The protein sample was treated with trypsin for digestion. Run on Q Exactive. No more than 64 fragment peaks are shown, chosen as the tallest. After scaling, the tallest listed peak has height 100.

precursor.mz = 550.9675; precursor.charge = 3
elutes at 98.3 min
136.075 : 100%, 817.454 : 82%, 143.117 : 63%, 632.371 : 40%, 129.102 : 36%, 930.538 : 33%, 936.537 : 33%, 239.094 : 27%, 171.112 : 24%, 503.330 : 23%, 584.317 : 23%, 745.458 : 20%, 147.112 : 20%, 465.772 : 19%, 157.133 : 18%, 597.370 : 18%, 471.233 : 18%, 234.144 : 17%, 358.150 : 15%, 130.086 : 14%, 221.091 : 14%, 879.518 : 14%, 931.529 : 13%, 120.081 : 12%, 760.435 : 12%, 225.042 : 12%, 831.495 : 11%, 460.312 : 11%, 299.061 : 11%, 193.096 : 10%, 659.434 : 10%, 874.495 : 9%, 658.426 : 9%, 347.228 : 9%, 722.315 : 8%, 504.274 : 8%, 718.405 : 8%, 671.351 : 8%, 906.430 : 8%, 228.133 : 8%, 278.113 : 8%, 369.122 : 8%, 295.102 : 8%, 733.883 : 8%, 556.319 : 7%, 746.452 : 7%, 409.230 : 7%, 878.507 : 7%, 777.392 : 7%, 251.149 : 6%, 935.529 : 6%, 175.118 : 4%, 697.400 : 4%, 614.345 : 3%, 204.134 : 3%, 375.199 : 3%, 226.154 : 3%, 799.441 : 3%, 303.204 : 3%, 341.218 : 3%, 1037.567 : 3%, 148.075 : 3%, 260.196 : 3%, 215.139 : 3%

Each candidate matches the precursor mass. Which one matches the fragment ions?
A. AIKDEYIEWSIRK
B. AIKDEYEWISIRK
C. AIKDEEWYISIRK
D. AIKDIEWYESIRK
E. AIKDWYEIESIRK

Candidate E: AIKDWYEIESIRK.

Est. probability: 99%
Annotation:
136.075,imm Y
632.371,y5
129.102,y1-H2O
503.330,y4
745.458,y6
147.112,y1
157.133,a2
130.086,y1-NH3
874.495,y7
906.430,b7
733.883,y11++
777.392,b6
1037.567,y8